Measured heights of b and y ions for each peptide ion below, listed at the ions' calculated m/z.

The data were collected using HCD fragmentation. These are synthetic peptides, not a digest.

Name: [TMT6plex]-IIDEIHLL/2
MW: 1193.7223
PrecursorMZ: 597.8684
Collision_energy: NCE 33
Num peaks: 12
245.186 6 y2
343.254 4 b1
382.245 14 y3
456.338 2 b2
475.779 100 b6²⁺
495.329 2 y4
532.321 17 b7²⁺
571.365 12 b3
624.372 1 y5
700.408 37 b4
813.492 72 b5
950.551 4 b6

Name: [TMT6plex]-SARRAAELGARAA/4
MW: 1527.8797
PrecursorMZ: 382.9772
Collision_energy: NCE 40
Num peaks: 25
161.092 9 y2
194.619 1 y4²⁺
234.152 21 b4³⁺
257.831 6 b5³⁺
272.674 7 b3²⁺
281.510 6 b6³⁺
317.193 18 y3
324.524 34 b7³⁺
362.219 4 b8³⁺
381.223 23 y11³⁺
386.243 2 b5²⁺
388.230 24 y4
404.905 7 b10³⁺
421.762 6 b6²⁺
445.252 100 y5
486.283 11 b7²⁺
493.281 2 y10²⁺
542.825 3 b8²⁺
544.340 3 b3
558.336 20 y6
571.331 13 y11²⁺
606.850 5 y12²⁺
687.378 5 y7
758.416 2 y8
829.453 2 y9

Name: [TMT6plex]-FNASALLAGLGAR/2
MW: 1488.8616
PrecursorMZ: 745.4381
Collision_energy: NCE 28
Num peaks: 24
175.119 46 y1
246.156 3 y2
303.178 11 y3
377.239 100 b1
416.262 5 y4
473.283 19 y5
491.282 32 b2
544.320 18 y6
562.319 32 b3
649.351 22 b4
657.404 19 y7
720.388 27 b5
770.488 17 y8
833.472 38 b6
841.525 15 y9
928.557 28 y10
946.556 24 b7
999.595 17 y11
1017.593 20 b8
1074.615 16 b9
1113.637 45 y12
1187.699 11 b10
1244.720 7 b11
1315.757 14 b12

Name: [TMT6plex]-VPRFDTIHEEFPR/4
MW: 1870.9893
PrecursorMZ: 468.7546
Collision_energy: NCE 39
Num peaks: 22
175.119 22 y1
272.172 22 y2
291.700 10 b3²⁺
329.239 21 b1
365.234 4 b4²⁺
399.231 2 b8³⁺
407.696 6 y6²⁺
419.240 23 y3
422.748 100 b5²⁺
442.245 3 b9³⁺
473.271 45 b6²⁺
529.813 20 b7²⁺
548.283 25 y4
572.275 1 y9²⁺
598.343 7 b8²⁺
662.864 1 b9²⁺
677.325 32 y5
772.386 2 y12²⁺
814.384 8 y6
844.488 5 b5
945.536 5 b6
1058.620 2 b7

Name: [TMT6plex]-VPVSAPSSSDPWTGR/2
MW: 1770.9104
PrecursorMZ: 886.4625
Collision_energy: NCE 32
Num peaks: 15
175.119 5 y1
329.239 67 b1
426.291 1 b2
525.360 4 b3
612.392 5 b4
616.320 100 y5
683.429 10 b5
722.347 3 y14²⁺
1089.496 10 y10
1156.605 35 b10
1160.533 3 y11
1247.565 6 y12
1346.634 1 y13
1443.686 51 y14
1597.806 2 b14

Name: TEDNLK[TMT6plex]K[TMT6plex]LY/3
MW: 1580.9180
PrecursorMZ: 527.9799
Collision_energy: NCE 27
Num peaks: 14
182.081 5 y1
231.098 15 b2
295.165 5 y2
346.124 4 b3
460.167 3 b4
505.344 23 y4²⁺
561.886 11 y5²⁺
573.251 2 b5
618.908 24 y6²⁺
644.387 20 b7²⁺
652.423 18 y3
676.421 100 y7²⁺
700.929 6 b8²⁺
740.942 14 y8²⁺

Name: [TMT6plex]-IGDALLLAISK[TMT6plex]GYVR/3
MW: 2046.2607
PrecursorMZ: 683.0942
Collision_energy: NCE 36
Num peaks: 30
175.119 69 y1
343.254 44 b1
400.276 8 b2
426.269 6 y5²⁺
469.785 12 y6²⁺
494.272 17 y4
515.303 90 b3
526.327 10 y7²⁺
561.845 25 y8²⁺
586.340 46 b4
618.387 23 y9²⁺
674.929 19 y10²⁺
699.424 100 b5
766.990 94 y12²⁺
777.505 12 b11²⁺
806.016 15 b12²⁺
812.508 94 b6
824.503 8 y13²⁺
851.530 8 y5
853.014 77 y14²⁺
887.548 23 b13²⁺
925.592 23 b7
937.082 48 b14²⁺
938.562 50 y6
996.629 29 b8
1051.646 38 y7
1109.713 10 b9
1122.683 54 y8
1235.767 42 y9
1348.851 17 y10